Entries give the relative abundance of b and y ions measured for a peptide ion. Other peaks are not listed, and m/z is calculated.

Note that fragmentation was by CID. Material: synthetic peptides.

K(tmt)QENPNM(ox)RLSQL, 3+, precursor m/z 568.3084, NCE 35
243.6655/13 b2++
260.1605/12 y2
308.6925/10 y5++
347.1925/15 y3
365.2083/27 b4++
413.7346/12 b5++
439.2317/3 y7++
460.2766/13 y4
470.7561/23 b6++
486.3238/55 b2
487.7580/100 y8++
544.2738/28 b7++
544.7795/53 y9++
609.3008/17 y10++
615.3663/32 b3
616.3777/17 y5
622.3244/18 b8++
673.3301/15 y11++
678.8664/97 b9++
722.3824/93 b10++
729.4092/63 b4
763.4131/10 y6
786.4117/73 b11++
826.4620/3 b5
877.4560/5 y7
974.5088/30 y8
1088.5518/3 y9

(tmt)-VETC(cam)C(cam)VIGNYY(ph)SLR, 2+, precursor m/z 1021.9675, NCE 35
288.2030/2 y2
329.2386/12 b1
375.2350/7 y3
458.2812/28 b2
476.6999/5 y7++
533.2419/3 y8++
559.3289/14 b3
618.2647/10 y4
662.7914/2 y10++
719.3596/14 b4
781.3280/23 y5
793.3306/3 y12++
857.8519/5 y13++
879.3902/35 b5
895.3710/15 y6
952.3924/100 y7
978.4586/73 b6
1065.4764/47 y8
1091.5427/75 b7
1148.5641/16 b8
1164.5449/12 y9
1262.6071/18 b9
1324.5756/9 y10
1425.6704/11 b10
1484.6062/2 y11
1585.6539/18 y12
1668.7001/9 b11
1714.6964/6 y13
1755.7321/1 b12
1868.8162/7 b13

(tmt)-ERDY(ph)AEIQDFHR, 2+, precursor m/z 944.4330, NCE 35
312.1779/3 y2
359.2128/12 b1
408.2116/1 y6++
459.2463/100 y3
472.7329/9 y7++
515.3139/12 b2
537.2288/3 b6++
574.2732/12 y4
593.7708/3 b7++
629.7662/7 y9++
630.3409/47 b3
657.8000/9 b8++
687.2797/4 y10++
702.3318/17 y5
715.3135/13 b9++
765.3303/16 y11++
788.8478/8 b10++
815.4158/37 y6
857.3772/24 b11++
873.3705/33 b4
944.4584/2 y7
1015.4955/5 y8
1073.4502/30 b6
1186.5343/13 b7
1258.5253/47 y9
1314.5929/15 b8
1373.5521/11 y10
1429.6198/98 b9
1529.6533/11 y11
1576.6882/7 b10
1713.7472/22 b11

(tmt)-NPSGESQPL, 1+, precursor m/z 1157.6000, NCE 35
344.2131/5 b1
528.2979/4 b3
585.3194/3 b4
714.3620/19 b5
801.3940/15 b6
814.3941/17 y8
929.4526/100 b7
1026.5054/3 b8

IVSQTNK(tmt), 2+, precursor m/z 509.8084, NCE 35
213.1598/22 b2
300.1918/7 b3
360.2161/8 y4++
376.2757/25 y1
403.7321/100 y5++
428.2504/12 b4
453.2663/13 y6++
490.3187/63 y2
529.2980/18 b5
591.3663/91 y3
643.3409/7 b6
719.4249/14 y4
806.4570/74 y5

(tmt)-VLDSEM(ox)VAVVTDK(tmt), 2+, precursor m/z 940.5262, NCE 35
329.2386/15 b1
376.2757/72 y1
442.3227/14 b2
491.3027/12 y2
557.3496/100 b3
592.3503/34 y3
644.3817/8 b4
691.4188/43 y4
773.4243/29 b5
790.4872/24 y5
861.5243/43 y6
920.4597/9 b6
960.5927/13 y7
1019.5281/19 b7
1090.5652/17 b8
1107.6282/8 y8
1189.6335/23 b9
1236.6707/3 y9
1288.7020/17 b10
1323.7028/36 y10
1389.7496/3 b11
1438.7297/7 y11
1504.7766/24 b12
1551.8137/8 y12

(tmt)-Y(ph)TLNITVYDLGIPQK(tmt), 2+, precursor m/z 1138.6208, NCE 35
376.2757/15 y1
473.1999/6 b1
504.3343/4 y2
574.2476/3 b2
581.8371/1 y8++
601.3871/100 y3
631.3713/2 y9++
681.8951/1 y10++
687.3316/7 b3
714.4711/5 y4
738.4372/1 y11++
771.4926/16 y5
795.4587/2 y12++
801.3745/17 b4
884.5767/45 y6
902.5245/6 y14++
914.4586/22 b5
999.6036/17 y7
1015.5063/6 b6
1114.5747/16 b7
1162.6670/24 y8
1261.7354/12 y9
1277.6381/18 b8
1362.7831/22 y10
1392.6649/40 b9
1475.8671/7 y11
1505.7490/17 b10
1562.7705/11 b11
1589.9100/4 y12
1675.8546/58 b12
1702.9941/3 y13
1804.0417/3 y14
1900.9659/3 b14